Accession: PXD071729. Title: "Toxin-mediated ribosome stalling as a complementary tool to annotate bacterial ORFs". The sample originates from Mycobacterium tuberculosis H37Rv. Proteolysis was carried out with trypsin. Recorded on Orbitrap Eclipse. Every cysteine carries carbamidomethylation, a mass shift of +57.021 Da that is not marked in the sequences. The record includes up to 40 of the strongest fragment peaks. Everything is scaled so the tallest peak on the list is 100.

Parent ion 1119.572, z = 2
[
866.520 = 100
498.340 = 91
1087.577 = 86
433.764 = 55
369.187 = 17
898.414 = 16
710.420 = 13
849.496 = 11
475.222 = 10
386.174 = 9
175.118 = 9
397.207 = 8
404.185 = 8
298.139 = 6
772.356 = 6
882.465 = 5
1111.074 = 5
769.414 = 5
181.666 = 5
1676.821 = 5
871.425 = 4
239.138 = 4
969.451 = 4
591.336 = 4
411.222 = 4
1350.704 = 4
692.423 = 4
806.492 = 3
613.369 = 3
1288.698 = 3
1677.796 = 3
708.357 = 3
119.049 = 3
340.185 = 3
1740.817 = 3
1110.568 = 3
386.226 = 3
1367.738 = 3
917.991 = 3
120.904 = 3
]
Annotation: y1 +R at 175.118; y4 +PLL at 498.340; y5 +D at 613.369; y7 +PR at 866.520; y10 2+ +SLD at 591.336; y12 +GE at 1367.738; y14 2+ +AV at 769.414; y16 2+ +PE at 882.465; y17 2+ +A at 917.991; b3 +[Acetyl]-TIM[Oxidation] at 404.185; b4 +A at 475.222; b7 +PEA at 772.356; b8 +V at 871.425; b16 at 1740.817; y7-NH3 at 849.496; y12-NH3 at 1350.704; b2-H2O at 239.138; b3-CH4SO at 340.185; b3-H2O at 386.174; b4-CH4SO at 411.222; b7-CH4SO at 708.357; b16-CH4SO at 1676.821; p-CH4SO 2+ at 1087.577; p-H2O 2+ at 1110.568; p-NH3 2+ at 1111.074; int(APE) at 298.139; int(DPR) at 369.187; int(PEAV) at 397.207
Suggested sequence: [Acetyl]-TIM[Oxidation]APEAVGESLDPRDPLLR [high]
Modified residues: acetylation on the N-terminus and oxidation on M3; Formula: C96H160N26O33S; Share of listed intensity explained: 79%; Bonds covered: 10 of 19; Protein's organism: Mycobacterium tuberculosis; Order not shown by the fragments: T1-M3, P5-E6, G9-E10, S11-D13, P14-R15, P17-L19